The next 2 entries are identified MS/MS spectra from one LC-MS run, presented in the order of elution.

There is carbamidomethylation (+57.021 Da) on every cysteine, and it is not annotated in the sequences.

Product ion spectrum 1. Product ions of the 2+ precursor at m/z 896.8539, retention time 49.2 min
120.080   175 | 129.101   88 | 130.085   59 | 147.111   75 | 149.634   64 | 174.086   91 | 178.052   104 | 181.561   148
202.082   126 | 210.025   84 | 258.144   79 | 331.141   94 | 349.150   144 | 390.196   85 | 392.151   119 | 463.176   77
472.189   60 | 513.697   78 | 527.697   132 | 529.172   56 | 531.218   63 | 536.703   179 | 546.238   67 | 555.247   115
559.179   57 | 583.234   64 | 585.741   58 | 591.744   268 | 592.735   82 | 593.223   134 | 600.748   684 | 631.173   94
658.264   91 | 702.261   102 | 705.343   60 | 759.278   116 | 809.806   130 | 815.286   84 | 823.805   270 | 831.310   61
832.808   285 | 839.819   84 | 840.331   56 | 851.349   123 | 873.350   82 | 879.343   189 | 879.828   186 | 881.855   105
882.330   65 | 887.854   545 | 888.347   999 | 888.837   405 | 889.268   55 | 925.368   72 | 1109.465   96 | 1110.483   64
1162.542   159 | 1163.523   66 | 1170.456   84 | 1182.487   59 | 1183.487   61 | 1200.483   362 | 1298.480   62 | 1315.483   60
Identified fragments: Imm-F = 120.080 | y1-H2O = 129.101 | y1-NH3 = 130.085 | y1 = 147.111 | a2 = 174.086 | b2 = 202.082 | y2-H2O = 258.144 | b3-H2O = 331.141 | b3 = 349.150 | y3 = 390.196 | b5 = 631.173 | y11++ = 658.264 | y6 = 705.343 | y14-NH3++ = 831.310 | y14++ = 839.819 | precursor-H2O++ = 887.854 | precursor-NH3++ = 888.347 | y10 = 1162.542 | y11-NH3 = 1298.480
Suggested sequence: NSFEDPCSLSVENEK with a calcium ion in place of two protons (+37.947 Da) (unlocalised)
ID confidence: 90%

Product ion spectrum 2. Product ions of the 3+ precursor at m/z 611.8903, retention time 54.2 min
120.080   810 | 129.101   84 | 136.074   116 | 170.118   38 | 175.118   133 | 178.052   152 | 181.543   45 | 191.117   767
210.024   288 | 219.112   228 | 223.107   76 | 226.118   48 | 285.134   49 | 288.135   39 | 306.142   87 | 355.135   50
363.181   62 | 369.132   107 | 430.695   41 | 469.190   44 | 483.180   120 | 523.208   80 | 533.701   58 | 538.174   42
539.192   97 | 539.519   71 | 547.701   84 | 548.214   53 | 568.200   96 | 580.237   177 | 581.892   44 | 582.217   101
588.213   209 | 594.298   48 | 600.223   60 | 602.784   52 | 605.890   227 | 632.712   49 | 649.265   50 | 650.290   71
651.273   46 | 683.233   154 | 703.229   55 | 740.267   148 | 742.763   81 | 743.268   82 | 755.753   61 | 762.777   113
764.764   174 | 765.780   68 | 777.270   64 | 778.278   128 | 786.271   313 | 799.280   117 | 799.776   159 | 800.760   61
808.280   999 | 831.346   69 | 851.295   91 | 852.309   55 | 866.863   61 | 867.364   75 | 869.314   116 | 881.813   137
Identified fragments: Imm-F = 120.080 | Imm-Y = 136.074 | y1 = 175.118 | a2 = 191.117 | b2 = 219.112 | b3-H2O = 288.135 | b3 = 306.142 | y3 = 363.181 | y4 = 523.208 | y13+++ = 539.192 | y5 = 580.237 | y14+++ = 588.213 | precursor-H2O+++ = 605.890 | y10++ = 632.712 | y11++ = 683.233 | y6 = 740.267 | y12-H2O++ = 755.753 | y12++ = 764.764 | y13-H2O++ = 799.280 | y13-NH3++ = 799.776 | y13++ = 808.280 | y7-H2O = 851.295 | y7 = 869.314 | y14++ = 881.813
Suggested sequence: AFSYTEVEECGCMGR with a calcium ion in place of two protons (+37.947 Da) (unlocalised)
ID confidence: 90%

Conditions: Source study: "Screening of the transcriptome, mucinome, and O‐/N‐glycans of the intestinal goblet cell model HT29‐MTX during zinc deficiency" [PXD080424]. The sample was obtained from Homo sapiens. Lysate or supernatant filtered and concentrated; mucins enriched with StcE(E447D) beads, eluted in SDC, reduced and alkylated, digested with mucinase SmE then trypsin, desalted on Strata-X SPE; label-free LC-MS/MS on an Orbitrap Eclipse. The proteins underwent trypsin digestion. Note that the data were acquired on Orbitrap Eclipse with HCD fragmentation.